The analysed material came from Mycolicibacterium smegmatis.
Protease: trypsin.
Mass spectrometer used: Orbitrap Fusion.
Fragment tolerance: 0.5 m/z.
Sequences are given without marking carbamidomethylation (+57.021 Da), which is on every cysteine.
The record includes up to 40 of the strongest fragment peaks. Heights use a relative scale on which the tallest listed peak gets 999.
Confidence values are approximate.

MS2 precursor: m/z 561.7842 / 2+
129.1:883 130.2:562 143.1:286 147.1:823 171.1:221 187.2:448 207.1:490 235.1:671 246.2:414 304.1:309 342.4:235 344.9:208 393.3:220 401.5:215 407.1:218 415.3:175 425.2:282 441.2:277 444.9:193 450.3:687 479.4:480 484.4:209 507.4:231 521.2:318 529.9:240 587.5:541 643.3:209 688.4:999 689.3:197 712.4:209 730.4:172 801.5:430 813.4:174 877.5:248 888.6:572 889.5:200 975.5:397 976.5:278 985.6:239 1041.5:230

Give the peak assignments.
{"129.1": "y1-H2O", "147.1": "y1", "207.1": "a2", "235.1": "b2", "246.2": "y2", "304.1": "b3-H2O", "344.9": "y6^2", "393.3": "y3", "401.5": "y7^2", "444.9": "y8^2", "450.3": "y4", "587.5": "y5", "688.4": "y6", "689.3": "y6 M+1", "712.4": "b7-H2O", "730.4": "b7", "801.5": "y7", "877.5": "b8", "888.6": "y8", "889.5": "y8 M+1", "975.5": "y9", "976.5": "b9"}

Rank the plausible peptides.
M(+15.99)SSLTHGFVK
Estimated probability: 99%

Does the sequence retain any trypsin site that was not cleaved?
Zero.

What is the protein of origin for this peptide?
NAD(P)H dehydrogenase (quinone) (MSMEG_1735, A0QT69), residues 394 to 403.